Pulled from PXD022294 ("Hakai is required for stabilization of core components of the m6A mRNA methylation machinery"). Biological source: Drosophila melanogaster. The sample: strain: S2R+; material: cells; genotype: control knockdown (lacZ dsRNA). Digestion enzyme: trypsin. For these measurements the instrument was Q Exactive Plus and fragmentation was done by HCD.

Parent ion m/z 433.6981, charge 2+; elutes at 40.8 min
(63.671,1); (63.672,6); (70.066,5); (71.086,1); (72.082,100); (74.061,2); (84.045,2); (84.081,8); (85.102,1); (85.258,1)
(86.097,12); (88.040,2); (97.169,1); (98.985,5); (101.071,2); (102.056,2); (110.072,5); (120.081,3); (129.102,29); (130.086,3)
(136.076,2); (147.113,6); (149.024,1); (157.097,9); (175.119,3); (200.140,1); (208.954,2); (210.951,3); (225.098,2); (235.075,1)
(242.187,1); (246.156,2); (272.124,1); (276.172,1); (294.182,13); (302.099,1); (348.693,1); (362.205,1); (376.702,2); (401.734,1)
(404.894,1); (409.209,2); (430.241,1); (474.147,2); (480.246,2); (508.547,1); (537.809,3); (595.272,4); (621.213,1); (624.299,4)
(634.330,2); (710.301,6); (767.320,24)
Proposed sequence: VGDDADFK
Reliability: confident, 99%
Lower-ranked matches: none
PTMs: none | Error: -0.1 ppm | Protein: Filamin-A (cher, Q9VEN1) | Protein positions: 470-477 | Protein's organism: Drosophila melanogaster | Stretches of unproven order: none
Labelled peaks: 147.113 [y1], 294.182 [y2], 409.209 [y3], 480.246 [y4], 595.272 [y5], 710.301 [y6], 767.320 [y7], 157.097 [b2], 272.124 [b3], 130.086 [y1-17], 276.172 [y2-18], 129.102 [a2], 302.099 [int DDA], 72.082 [imm V], 84.081 [imm K-17], 88.040 [imm D], 120.081 [imm F]